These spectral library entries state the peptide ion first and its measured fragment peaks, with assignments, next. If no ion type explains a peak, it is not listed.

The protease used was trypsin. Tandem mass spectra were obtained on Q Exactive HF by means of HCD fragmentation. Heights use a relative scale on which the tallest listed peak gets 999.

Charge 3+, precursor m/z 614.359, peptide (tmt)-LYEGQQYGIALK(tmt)
m=101.071 i=103 imm Q
m=136.076 i=858 imm Y
m=186.088 i=204 GQ internal
m=230.170 i=816 intact tag
m=315.260 i=117 a1
m=343.254 i=273 b1
m=376.276 i=999 y1
m=489.360 i=571 y2
m=506.318 i=315 b2
m=560.397 i=607 y3
m=607.366 i=71 a3
m=635.360 i=474 b3
m=692.381 i=135 b4
m=730.503 i=102 y5
m=820.440 i=153 b5
m=948.500 i=176 b6
Conf.: 99%